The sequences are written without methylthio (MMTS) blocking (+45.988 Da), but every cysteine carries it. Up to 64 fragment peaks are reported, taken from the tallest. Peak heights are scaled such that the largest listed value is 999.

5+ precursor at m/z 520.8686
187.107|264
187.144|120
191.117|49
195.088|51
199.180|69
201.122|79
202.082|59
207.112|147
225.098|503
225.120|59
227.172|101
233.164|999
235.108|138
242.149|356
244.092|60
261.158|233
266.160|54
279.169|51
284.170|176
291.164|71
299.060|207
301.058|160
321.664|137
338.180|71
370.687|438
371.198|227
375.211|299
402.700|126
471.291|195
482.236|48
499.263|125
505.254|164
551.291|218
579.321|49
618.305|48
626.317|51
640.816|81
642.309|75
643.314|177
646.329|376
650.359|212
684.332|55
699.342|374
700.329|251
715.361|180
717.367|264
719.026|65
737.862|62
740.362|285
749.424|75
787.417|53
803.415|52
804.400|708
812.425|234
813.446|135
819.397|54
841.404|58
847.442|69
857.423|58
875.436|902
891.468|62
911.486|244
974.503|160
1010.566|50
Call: LFSVNSIDHIKENEVASAFQSHK
Confidence in the match: strong
Mods: none | Elemental formula: C115H178N32O37 | Precursor error: +1.4 ppm | Bond coverage: 10 of 22 | Taxon: Saccharomyces cerevisiae | Residues the ladder does not order: L1-F2, S3-I10, K11-E14, H22-K23
Annotation: a2 (233.164), y8 (875.436), y7 (804.400), internal-SH (225.098), y5 (646.329), internal-SV (187.107), y6 (717.367), y6-NH3 (700.329), b2 (261.158), y3 (371.198), y2 (284.170), y9 (974.503), internal-FS-CO (207.112), internal-FS (235.108), y7++ (402.700), y4 (499.263), internal-SI (201.122), y13++ (737.862), internal-EN (244.092), internal-NS (202.082), y8-H2O (857.423), y2-H2O (266.160), y4-NH3 (482.236)

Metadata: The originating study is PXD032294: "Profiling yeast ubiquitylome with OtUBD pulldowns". Taxonomy: Saccharomyces cerevisiae. Sample details: material: whole cell lysate, affinity pulldown eluate; medium: YPD; time: mid-exponential phase. Proteins were cut into peptides with trypsin. Source instrument: Q Exactive.